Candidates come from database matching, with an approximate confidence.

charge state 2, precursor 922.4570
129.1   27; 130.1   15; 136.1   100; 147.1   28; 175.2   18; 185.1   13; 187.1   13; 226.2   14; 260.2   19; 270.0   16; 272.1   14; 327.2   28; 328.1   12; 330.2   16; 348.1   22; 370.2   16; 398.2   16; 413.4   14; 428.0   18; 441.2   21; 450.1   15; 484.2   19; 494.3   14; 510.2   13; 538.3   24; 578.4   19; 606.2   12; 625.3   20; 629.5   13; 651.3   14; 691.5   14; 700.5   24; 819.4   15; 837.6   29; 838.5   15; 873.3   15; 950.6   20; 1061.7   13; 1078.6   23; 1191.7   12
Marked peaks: y1+ (147.1); y2+ (260.2); y5+ (629.5); y6+ (700.5); y7+ (837.6); y8+ (950.6); y9+ (1078.6); y10+ (1191.7); y1-H2O+ (129.1); y4-NH3+ (484.2); y7-H2O+ (819.4); y9-NH3+ (1061.7); b5-H3PO4+ (370.2); b5-H2O+ (450.1); b6-H3PO4+ (441.2); a7+ (625.3); y7+ isotope (838.5)
Best match: AS[+79.9663]DGGANIQLHAQQLLK
Conf.: 0.99
Chemical formula: C75H127N24O28P | Calculated monoisotopic mass: 1842.8989 Da | Precursor mass error: +0.3 ppm | Organism: Mus musculus | Observed mass: 1842.899 Da | Residues the ladder does not order: A1-N7, Q13-L15

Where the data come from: The sample is from Mus musculus. The data come from Orbitrap Fusion Lumos. Fragment tolerance: 0.5 m/z.